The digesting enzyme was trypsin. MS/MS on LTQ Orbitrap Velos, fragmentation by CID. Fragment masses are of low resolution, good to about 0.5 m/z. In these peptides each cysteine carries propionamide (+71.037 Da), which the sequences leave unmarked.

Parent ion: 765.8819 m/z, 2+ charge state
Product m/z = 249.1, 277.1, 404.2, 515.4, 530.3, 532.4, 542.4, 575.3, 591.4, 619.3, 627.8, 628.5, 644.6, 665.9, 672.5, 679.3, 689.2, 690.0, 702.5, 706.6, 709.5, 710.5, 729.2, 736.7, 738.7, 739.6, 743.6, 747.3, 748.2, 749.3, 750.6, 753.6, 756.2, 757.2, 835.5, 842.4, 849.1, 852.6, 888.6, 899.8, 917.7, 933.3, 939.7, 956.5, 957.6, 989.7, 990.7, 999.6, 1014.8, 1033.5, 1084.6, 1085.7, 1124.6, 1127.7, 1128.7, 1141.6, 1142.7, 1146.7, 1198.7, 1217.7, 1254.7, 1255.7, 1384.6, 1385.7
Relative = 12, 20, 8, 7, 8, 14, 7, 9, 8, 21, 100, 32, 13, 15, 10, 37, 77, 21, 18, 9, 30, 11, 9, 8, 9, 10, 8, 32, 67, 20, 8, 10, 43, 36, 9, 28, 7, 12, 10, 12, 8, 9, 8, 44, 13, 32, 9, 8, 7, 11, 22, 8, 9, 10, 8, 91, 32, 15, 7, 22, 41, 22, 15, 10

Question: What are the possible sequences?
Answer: IYIGQNYFQQEK (near certain)

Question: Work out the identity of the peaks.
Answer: 249.1 a2 | 277.1 b2 | 404.2 y3 | 515.4 y4-NH3 | 532.4 y4 | 575.3 b5 | 627.8 y10++ | 679.3 y5 | 709.5 y11++ | 835.5 b7-NH3 | 842.4 y6 | 852.6 b7 | 939.7 y7-NH3 | 956.5 y7 | 957.6 y7 isotope | 999.6 b8 | 1084.6 y8 | 1085.7 y8 isotope | 1124.6 y9-NH3 | 1127.7 b9 | 1128.7 b9 isotope | 1141.6 y9 | 1142.7 y9 isotope | 1254.7 y10 | 1255.7 b10 | 1384.6 b11 | 1385.7 b11 isotope

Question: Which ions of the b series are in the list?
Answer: b2, b5, b7, b8, b9, b10 and b11.

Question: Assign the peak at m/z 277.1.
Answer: m/z 277.1 represents b2, namely the first 2 residues (IY), charge 1+.

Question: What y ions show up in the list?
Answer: y3, y4, y5, y6, y7, y8, y9, y10 and y11.